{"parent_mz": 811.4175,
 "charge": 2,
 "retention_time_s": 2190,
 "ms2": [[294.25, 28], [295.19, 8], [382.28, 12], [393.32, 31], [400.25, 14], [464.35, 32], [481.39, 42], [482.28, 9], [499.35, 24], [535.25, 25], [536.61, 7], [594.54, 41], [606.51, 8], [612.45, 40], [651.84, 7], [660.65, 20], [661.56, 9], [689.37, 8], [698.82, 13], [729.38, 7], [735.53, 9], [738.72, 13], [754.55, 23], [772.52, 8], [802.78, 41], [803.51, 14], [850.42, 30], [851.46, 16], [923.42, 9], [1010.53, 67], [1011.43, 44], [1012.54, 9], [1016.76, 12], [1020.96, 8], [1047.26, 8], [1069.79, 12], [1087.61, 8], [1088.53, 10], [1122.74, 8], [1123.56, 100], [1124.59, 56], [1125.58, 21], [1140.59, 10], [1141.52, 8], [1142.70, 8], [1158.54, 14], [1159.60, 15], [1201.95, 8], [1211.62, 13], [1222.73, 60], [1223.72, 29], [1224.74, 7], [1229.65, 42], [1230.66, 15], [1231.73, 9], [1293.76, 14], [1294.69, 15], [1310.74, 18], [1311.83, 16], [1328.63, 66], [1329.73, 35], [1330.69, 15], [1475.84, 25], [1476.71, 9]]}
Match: GGTLAVLC[Carbamidomethyl]DEAAAVFK
Confidence: 0.99
Precursor mass error: +1.4 ppm
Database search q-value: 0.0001
Precursor neutral mass: 1620.820 Da
Annotated peaks:
y2 294.25
b5-H2O 382.28
y3 393.32
b5 400.25
y4 464.35
b6-H2O 481.39
b6-H2O M+1 482.28
b6 499.35
y5 535.25
y6 606.51
b7 612.45
y7 735.53
y14²⁺ or b8-H2O 754.55
b8 772.52
p-H2O²⁺ 802.78
y8 850.42
y8 M+1 851.46
y9 1010.53
y9 M+1 1011.43
b11 1087.61
y10 1123.56
y10 M+1 1124.59
b12-H2O 1140.59
b12-H2O M+1 1141.52
b12 1158.54
b13-H2O 1211.62
y11 1222.73
y11 M+1 1223.72
b13 1229.65
b13 M+1 1230.66
y12 1293.76
b14-H2O 1310.74
b14-H2O M+1 1311.83
b14 1328.63
b14 M+1 1329.73
b15 1475.84
b15 M+1 1476.71

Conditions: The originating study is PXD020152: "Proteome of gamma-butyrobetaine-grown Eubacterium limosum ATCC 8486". Derived from Eubacterium limosum. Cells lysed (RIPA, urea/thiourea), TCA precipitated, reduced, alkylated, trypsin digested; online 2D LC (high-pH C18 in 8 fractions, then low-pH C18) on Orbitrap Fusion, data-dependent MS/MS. Experimental condition: strain: ATCC 8486; genome: CP019962.1; material: cells; treatment: gamma-butyrobetaine as growth substrate; dose: 50 mM; medium: defined anaerobic low salt medium. The sample was digested using trypsin. Source instrument: Orbitrap Fusion. The fragment scans are low resolution (about ±0.5 m/z).